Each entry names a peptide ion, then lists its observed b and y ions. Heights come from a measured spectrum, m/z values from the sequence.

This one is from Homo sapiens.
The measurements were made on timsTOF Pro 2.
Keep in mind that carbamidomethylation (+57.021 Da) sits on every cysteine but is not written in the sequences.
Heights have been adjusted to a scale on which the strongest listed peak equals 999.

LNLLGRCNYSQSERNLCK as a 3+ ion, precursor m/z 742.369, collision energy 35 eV
228.134 698 b2
307.143 489 y2
341.218 516 b3
420.228 612 y3
454.302 575 b4
517.756 542 y8++
534.270 687 y4
552.785 999 b9++
561.272 682 y9++
667.425 601 b6
690.372 414 y5
819.414 446 y6
827.456 193 b7
846.418 467 b14++
886.402 693 y14++
903.439 483 b15++
906.446 349 y7
941.499 489 b8
942.944 956 y15++
959.981 462 b16++
999.486 537 y16++
1034.505 575 y8
1039.997 306 b17++
1056.507 768 y17++
1121.537 483 y9
1284.600 317 y10

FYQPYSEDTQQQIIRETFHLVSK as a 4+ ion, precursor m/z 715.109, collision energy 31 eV
311.139 579 b2
333.213 222 y3
439.198 999 b3
446.297 92 y4
536.250 344 b4
558.812 135 y9++
583.356 172 y5
615.354 354 y10++
671.896 135 y11++
699.314 196 b5
730.425 283 y6
735.925 243 y12++
786.346 259 b6
799.954 238 y13++
831.472 243 y7
863.984 283 y14++
914.507 251 y15++
915.388 130 b7
972.021 584 y16++
1036.542 307 y17++
1080.058 346 y18++
1116.616 201 y9
1161.590 280 y19++
1387.580 48 b11
1515.639 182 b12

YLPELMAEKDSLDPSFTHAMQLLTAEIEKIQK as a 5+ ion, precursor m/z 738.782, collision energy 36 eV
275.171 45 y2
277.155 479 b2
388.255 671 y3
444.263 545 y7++
479.782 560 y8++
503.250 530 b4
516.350 999 y4
530.306 741 y9++
586.848 550 y10++
616.334 358 b5
645.393 767 y5
747.375 267 b6
753.363 484 b13++
758.477 822 y6
808.458 262 y14++
818.412 424 b7
876.987 651 y15++
887.520 500 y7
958.557 494 y8
1001.046 444 y17++
1044.562 429 y18++
1059.604 711 y9
1073.512 494 b19++
1093.088 691 y19++
1172.688 444 y10
1207.143 490 y21++
1277.608 227 b11
1544.872 227 y13

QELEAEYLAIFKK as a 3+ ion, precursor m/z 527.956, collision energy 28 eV
258.108 339 b2
275.208 285 y2
360.244 528 y6++
371.193 337 b3
422.276 404 y3
441.776 369 y7++
500.235 207 b4
506.297 541 y8++
535.360 450 y4
541.816 509 y9++
571.272 248 b5
606.337 447 y10++
606.397 999 y5
662.879 452 y11++
700.315 293 b6
718.377 170 b12++
719.481 439 y6
727.401 194 y12++
863.378 304 b7
882.545 267 y7
1011.587 102 y8
1047.499 242 b9
1082.625 256 y9
1211.667 283 y10

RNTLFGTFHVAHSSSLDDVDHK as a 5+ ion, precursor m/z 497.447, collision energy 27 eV
271.151 367 b2
284.172 955 y2
345.190 594 b6++
372.199 790 b3
399.199 771 y3
485.283 929 b4
498.267 209 y4
537.778 809 b9++
551.754 576 y10++
587.312 493 b10++
613.294 436 y5
620.284 999 y11++
622.830 752 b11++
632.352 310 b5
689.373 613 b6
691.360 531 b12++
728.321 557 y6
773.866 658 y14++
847.400 816 y15++
928.437 658 y8
937.489 449 b8
1015.469 563 y9
1056.511 341 y19++
1102.501 272 y10

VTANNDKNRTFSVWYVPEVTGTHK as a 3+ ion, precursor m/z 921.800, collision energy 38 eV
386.203 467 b4
442.241 677 y4
615.273 900 b6
642.357 276 y6
724.368 230 b13++
817.408 762 b14++
825.420 808 y14++
868.452 683 y8
898.939 683 b15++
948.474 624 b16++
967.521 519 y9
1130.584 388 y10
1132.577 703 y19++
1161.579 394 b20++
1240.614 999 b22++
1246.620 381 y21++
1316.663 598 y11

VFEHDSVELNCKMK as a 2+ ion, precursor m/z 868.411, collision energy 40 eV
376.187 981 b3
513.246 354 b4
566.279 627 y4
628.273 754 b5
680.322 990 y5
1108.549 445 y9
1458.668 999 b12

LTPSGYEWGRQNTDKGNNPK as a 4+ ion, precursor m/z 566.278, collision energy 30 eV
215.139 308 b2
244.166 363 y2
529.273 320 y5
636.326 948 y11++
657.368 387 y6
664.837 711 y12++
757.877 999 y13++
772.395 533 y7
822.398 494 y14++
873.442 205 y8
932.440 284 y16++
975.956 790 y17++
1147.553 272 b10

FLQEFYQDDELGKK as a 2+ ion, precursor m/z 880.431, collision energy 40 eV
261.160 863 b2
332.229 408 y3
389.218 639 b3
518.261 679 b4
574.356 631 y5
665.329 999 b5
689.383 384 y6
804.410 424 y7
828.393 424 b6
932.468 519 y8
956.451 519 b7
1071.478 951 b8
1095.532 999 y9
1186.505 551 b9
1242.600 384 y10
1315.548 663 b10
1371.643 799 y11
1499.701 679 y12

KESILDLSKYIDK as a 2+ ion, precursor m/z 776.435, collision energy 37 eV
258.145 293 b2
262.140 593 y2
375.224 506 y3
458.261 549 b4
538.287 331 y4
571.345 524 b5
666.382 350 y5
686.372 262 b6
753.414 387 y6
799.456 200 b7
866.498 999 y7
886.488 137 b8
981.525 406 y8
1014.583 337 b9
1094.609 599 y9
1177.646 437 b10
1290.730 493 b11
1294.725 387 y11
1405.757 237 b12
1423.768 319 y12

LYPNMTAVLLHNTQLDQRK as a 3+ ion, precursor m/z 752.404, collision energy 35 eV
431.272 201 y3
501.770 999 y8++
546.299 528 y4
683.383 385 y11++
684.361 377 b12++
732.918 479 y12++
734.884 454 b13++
768.436 500 y13++
787.442 299 y6
791.376 250 b7
818.960 237 y14++
855.456 201 b15++
884.480 389 y15++
888.490 197 y7
941.502 369 y16++
990.028 454 y17++
1002.533 242 y8
1003.528 348 b9
1071.560 336 y18++
1139.592 205 y9
1252.676 184 y10

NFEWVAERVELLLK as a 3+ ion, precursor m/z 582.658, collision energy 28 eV
260.197 199 y2
262.119 308 b2
373.281 183 y3
391.161 393 b3
486.365 147 y4
516.749 320 b8++
535.832 829 y9++
577.241 163 b4
585.366 480 y10++
615.408 139 y5
676.309 123 b5
678.406 713 y11++
714.476 154 y6
742.927 999 y12++
747.346 192 b6
816.461 199 y13++
1070.657 20 y9
1169.725 107 y10

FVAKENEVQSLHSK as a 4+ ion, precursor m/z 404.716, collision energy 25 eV
371.204 815 y3
459.240 98 b8++
571.320 348 y5
649.839 912 y11++
685.357 500 y12++
699.378 760 y6
798.447 999 y7
818.404 760 b7
1041.532 815 y9